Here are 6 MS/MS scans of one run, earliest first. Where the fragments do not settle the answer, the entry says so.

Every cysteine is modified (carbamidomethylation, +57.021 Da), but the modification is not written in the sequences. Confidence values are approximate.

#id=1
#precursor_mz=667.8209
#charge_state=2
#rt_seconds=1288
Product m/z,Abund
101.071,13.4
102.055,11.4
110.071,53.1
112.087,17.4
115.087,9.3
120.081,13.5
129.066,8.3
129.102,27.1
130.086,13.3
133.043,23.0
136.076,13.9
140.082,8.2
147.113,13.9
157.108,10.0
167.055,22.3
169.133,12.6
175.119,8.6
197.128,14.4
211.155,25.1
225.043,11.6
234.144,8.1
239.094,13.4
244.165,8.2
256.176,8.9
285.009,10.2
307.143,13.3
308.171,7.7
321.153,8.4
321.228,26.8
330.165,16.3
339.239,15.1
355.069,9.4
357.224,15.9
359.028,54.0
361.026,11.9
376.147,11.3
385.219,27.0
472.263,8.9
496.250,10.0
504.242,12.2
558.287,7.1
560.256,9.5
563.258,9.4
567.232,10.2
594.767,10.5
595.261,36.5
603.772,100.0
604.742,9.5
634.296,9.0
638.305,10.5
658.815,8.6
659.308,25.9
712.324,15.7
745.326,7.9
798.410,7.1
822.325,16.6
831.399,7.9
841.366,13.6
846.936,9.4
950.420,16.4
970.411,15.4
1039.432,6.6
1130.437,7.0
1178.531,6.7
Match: no confident match

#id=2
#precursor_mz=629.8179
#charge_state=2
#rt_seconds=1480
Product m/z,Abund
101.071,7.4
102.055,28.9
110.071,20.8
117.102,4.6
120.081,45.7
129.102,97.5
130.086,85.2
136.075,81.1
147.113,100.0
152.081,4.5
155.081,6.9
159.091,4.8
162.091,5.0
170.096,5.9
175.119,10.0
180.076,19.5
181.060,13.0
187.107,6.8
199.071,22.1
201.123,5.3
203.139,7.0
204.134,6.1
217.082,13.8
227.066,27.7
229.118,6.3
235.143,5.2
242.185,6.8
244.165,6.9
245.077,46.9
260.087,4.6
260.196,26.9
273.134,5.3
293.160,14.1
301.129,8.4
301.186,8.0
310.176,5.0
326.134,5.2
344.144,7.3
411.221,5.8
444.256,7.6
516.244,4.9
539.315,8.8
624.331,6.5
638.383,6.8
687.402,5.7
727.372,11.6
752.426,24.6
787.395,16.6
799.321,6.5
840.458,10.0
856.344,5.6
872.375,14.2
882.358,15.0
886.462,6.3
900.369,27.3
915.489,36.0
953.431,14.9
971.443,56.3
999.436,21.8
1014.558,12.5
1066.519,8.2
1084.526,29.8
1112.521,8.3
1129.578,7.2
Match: unknown

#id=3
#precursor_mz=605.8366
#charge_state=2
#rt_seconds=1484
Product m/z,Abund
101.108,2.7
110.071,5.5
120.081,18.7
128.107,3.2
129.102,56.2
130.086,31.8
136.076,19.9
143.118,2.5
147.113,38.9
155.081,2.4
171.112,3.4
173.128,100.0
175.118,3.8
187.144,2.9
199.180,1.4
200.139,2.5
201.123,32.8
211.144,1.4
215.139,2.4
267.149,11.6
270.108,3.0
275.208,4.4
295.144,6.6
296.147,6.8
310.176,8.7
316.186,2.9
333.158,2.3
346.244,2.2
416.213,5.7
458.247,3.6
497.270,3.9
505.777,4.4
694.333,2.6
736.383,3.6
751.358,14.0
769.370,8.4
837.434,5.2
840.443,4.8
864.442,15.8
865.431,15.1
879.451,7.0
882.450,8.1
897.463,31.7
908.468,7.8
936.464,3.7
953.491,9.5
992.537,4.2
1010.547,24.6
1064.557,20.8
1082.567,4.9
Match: SLLGTLEEAKK + a sodium ion in place of a proton (+21.982 Da) (site open) (90%)
Organism: Equus caballus
Identified fragments: 101.108 = Imm-K | 129.102 = y1-18 | 130.086 = y1-17 | 143.118 = internal LG-28 | 147.113 = y1 | 171.112 = internal LG | 173.128 = a2 | 187.144 = internal TL-28 | 200.139 = internal AK | 201.123 = b2 | 215.139 = internal TL | 275.208 = y2 | 346.244 = y3 | 497.270 = y4 | 505.777 = y9(2+) | 837.434 = a8 | 840.443 = y7 | 865.431 = b8 | 879.451 = y8-18 | 897.463 = y8 | 908.468 = a9 | 936.464 = b9 | 992.537 = y9-18 | 1010.547 = y9 | 1064.557 = b10

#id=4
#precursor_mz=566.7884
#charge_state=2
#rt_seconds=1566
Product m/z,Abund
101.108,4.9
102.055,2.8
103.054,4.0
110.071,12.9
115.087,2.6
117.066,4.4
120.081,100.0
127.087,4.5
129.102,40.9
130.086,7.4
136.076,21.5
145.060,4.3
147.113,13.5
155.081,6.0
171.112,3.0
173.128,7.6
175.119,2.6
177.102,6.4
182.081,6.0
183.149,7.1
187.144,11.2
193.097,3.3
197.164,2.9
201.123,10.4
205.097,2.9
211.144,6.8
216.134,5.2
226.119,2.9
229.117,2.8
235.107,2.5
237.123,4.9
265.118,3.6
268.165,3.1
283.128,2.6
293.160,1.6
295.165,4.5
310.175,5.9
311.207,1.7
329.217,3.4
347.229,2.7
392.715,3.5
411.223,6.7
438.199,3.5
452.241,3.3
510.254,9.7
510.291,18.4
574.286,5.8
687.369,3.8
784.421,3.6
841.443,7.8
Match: SGFGPLYTYK (99%)
Monoisotopic mass: 1131.5601 Da
Cleavages seen: 8 of 9
Organism: Equus caballus
Identified fragments: 101.108 = Imm-K | 117.066 = a2 | 120.081 = Imm-F | 127.087 = internal GP-28 | 129.102 = y1-18 | 130.086 = y1-17 | 136.076 = Imm-Y | 145.060 = b2 | 147.113 = y1 | 155.081 = internal GP | 177.102 = internal GF-28 | 183.149 = internal PL-28 | 205.097 = internal GF | 211.144 = internal PL | 237.123 = internal YT-28 | 265.118 = internal YT | 268.165 = internal GPL | 310.175 = y2 | 392.715 = y6(2+) | 411.223 = y3 | 574.286 = y4 | 687.369 = y5 | 784.421 = y6 | 841.443 = y7

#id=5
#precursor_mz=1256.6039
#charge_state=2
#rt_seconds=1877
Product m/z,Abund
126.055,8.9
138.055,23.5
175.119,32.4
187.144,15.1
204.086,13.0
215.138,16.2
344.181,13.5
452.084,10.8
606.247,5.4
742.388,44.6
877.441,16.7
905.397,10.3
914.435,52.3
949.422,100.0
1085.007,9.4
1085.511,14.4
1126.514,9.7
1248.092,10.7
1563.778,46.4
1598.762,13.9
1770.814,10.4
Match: TLEIPGNSDPNIIPDGDFSSFVR + a sodium ion in place of a proton (+21.982 Da) (site open) (40%); else anything else (60%)
Identified fragments: 175.119 = y1 | 187.144 = a2 | 215.138 = b2 | 344.181 = b3 | 742.388 = y6 | 914.435 = y8 | 949.422 = b9 | 1085.007 = y20(2+) | 1085.511 = y20(2+)+i | 1126.514 = y10 | 1248.092 = prec-17(2+) | 1563.778 = y14 | 1598.762 = b15 | 1770.814 = b17

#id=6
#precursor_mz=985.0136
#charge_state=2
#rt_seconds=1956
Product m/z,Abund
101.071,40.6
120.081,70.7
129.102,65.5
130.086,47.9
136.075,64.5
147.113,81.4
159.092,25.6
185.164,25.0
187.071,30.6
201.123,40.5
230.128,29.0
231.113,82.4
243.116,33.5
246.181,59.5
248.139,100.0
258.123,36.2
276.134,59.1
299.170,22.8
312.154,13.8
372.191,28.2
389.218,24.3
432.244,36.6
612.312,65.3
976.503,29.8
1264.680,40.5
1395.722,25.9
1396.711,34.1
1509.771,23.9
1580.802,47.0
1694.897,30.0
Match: QFLGQMTQLNQLLGEVK plus a sodium ion in place of a proton (+21.982 Da), site not determined (40%); else anything else (60%)
Identified fragments: 101.071 = a1 | 120.081 = Imm-F | 129.102 = y1-18 | 130.086 = y1-17 | 147.113 = y1 | 246.181 = y2 | 248.139 = a2 | 258.123 = b2-18 | 276.134 = b2 | 299.170 = internal LGQ | 372.191 = b3-17 | 389.218 = b3 | 976.503 = prec-17(2+) | 1264.680 = y11 | 1395.722 = y12 | 1580.802 = y14

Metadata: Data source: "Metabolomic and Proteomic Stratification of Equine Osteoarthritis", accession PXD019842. The specimen is from Equus caballus. Synovial fluid treated with hyaluronidase and filtered; native or ProteoMiner-depleted; trypsin (plus Lys-C for depleted) digestion; nanoLC Q Exactive, 60, 90 or 120 min gradients. The sample: material: synovial fluid; extract: ProteoMiner depleted. enzyme=trypsin. Data acquired on Q Exactive.